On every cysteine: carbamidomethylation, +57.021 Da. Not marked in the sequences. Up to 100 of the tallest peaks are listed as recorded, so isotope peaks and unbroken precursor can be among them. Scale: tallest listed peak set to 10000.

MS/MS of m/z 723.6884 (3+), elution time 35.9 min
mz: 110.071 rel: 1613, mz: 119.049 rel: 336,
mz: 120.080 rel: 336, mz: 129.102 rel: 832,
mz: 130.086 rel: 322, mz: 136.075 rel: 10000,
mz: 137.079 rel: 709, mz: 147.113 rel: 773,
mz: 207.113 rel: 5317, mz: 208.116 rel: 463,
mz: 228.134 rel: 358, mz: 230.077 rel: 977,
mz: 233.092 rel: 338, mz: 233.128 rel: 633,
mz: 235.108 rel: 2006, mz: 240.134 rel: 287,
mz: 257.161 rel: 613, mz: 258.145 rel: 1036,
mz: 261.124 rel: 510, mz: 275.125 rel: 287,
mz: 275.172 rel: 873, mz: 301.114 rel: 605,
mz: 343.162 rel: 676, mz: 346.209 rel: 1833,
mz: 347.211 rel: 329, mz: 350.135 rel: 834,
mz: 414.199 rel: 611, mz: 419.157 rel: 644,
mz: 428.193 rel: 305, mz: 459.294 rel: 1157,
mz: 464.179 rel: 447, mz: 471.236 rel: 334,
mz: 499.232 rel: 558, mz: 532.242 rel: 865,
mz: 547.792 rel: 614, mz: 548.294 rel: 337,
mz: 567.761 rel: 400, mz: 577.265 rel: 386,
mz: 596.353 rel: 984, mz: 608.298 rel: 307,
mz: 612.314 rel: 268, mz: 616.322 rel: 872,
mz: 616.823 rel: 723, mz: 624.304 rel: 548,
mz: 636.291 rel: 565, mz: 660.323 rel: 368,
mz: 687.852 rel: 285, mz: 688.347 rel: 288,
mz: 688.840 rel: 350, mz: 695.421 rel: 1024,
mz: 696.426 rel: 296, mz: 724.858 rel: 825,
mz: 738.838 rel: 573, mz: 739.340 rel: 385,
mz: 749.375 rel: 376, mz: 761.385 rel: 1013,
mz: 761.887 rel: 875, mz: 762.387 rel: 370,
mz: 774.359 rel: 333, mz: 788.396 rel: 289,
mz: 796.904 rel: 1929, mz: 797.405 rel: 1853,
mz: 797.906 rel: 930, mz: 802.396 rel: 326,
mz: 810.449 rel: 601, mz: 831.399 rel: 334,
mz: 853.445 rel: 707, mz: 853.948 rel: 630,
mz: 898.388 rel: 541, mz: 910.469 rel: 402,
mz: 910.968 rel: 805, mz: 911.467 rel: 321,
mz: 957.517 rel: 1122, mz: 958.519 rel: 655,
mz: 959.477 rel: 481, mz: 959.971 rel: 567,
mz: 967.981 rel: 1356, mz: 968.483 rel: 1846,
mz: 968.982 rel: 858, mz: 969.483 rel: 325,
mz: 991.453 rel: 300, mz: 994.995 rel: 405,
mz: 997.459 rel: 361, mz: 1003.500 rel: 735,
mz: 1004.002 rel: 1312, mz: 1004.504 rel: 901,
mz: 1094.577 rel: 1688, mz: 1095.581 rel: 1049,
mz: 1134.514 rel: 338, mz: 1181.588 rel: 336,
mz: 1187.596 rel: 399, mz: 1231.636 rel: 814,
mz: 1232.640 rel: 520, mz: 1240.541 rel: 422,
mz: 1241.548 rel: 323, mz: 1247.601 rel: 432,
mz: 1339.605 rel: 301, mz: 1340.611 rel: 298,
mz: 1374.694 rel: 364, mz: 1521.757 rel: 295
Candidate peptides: {"YADNLAFE[Methyl]HHFDVHLAQK": "90%"}
Molecular formula: C100H141N27O28
Theoretical neutral mass: 2168.0439 Da
Error: -0.3 ppm
Share of listed intensity explained: 82%
Bond coverage: 17 of 17
Observed mass: 2168.043 Da
Residues whose order the peaks leave open: none
Fragment ions: 110.071 imm H; 120.080 imm F; 129.102 y1-18; 130.086 y1-17; 136.075 imm Y; 137.079 imm Y 13C; 147.113 y1; 207.113 a2; 208.116 a2 13C; 228.134 int NL; 230.077 int DN; 235.108 b2; 257.161 y2-18; 258.145 y2-17; 275.125 int HH; 275.172 y2; 301.114 int ADN; 343.162 int DNL; 346.209 y3; 347.211 y3 13C; 350.135 b3; 414.199 int ADNL; 428.193 int FE[Methyl]H; 459.294 y4; 464.179 b4; 499.232 int AFE[Methyl]H; 547.792 y9(2+); 548.294 y9(2+) 13C; 577.265 b5; 596.353 y5; 616.322 y10(2+); 616.823 y10(2+) 13C; 687.852 y11(2+); 688.347 y11(2+) 13C; 695.421 y6; 696.426 y6 13C; 761.385 y12(2+); 761.887 y12(2+) 13C; 762.387 y12(2+) 13C2; 788.396 y13-17(2+); 796.904 y13(2+); 797.405 y13(2+) 13C; 797.906 y13(2+) 13C2; 810.449 y7; 853.445 y14(2+); 853.948 y14(2+) 13C; 910.469 y15(2+); 910.968 y15(2+) 13C; 911.467 y15(2+) 13C2; 957.517 y8; 958.519 y8 13C; 959.477 y16-17(2+); 959.971 y16-17(2+) 13C; 967.981 y16(2+); 968.483 y16(2+) 13C; 968.982 y16(2+) 13C2; 969.483 y16(2+) 13C3; 994.995 y17-17(2+); 1003.500 y17(2+); 1004.002 y17(2+) 13C; 1004.504 y17(2+) 13C2; 1094.577 y9; 1095.581 y9 13C; 1231.636 y10; 1232.640 y10 13C; 1374.694 y11; 1521.757 y12

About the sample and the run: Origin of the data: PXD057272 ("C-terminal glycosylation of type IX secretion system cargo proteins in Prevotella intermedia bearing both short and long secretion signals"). The sample is from Prevotella intermedia ATCC 25611 = DSM 20706. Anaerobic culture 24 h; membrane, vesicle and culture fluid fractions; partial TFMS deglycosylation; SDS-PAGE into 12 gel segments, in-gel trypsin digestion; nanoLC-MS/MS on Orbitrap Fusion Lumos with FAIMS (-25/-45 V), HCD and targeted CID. Sample details: strain: ATCC 25611; medium: brain-heart infusion and tryptic soy broth with hemin, vitamin K and cysteine; time: 24 h growth. The protein sample was treated with trypsin for digestion. MS instrument: Orbitrap Fusion Lumos.